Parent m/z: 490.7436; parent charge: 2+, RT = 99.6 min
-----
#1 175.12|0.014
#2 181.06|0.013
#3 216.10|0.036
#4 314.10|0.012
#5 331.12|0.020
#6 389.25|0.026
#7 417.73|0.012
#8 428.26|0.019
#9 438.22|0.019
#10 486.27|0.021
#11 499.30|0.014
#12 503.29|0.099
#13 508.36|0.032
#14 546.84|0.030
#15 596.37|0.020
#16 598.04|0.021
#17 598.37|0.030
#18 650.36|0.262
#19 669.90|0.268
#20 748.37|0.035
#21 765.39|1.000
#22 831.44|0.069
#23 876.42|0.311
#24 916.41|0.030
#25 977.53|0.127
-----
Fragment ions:
y_1+ +R	175.12
y_3+ +TL	389.25
y_4+ +N	503.29
y_5+ +F	650.36
y_6+ +D	765.39
b_2+ +SQ	216.10
b_3+ +D	331.12
y_4-NH3+	486.27
y_6-NH3+	748.37
y_7-NH3+	876.42
y_7-H2O++	438.22
b_3-NH3+	314.10
Ranking: {"SQDFNTLR": "firm, 99%"}
Share of listed intensity explained: 73%; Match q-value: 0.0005; Protein match: Chlorophyll a-b binding protein, chloroplastic (LOC112292747, A9SNV6); Organism: Physcomitrium patens; Precursor neutral mass: 979.473 Da

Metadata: The sample material stems from Physcomitrium patens. Digestion of the proteins employed trypsin. Spectra from LTQ Orbitrap Velos.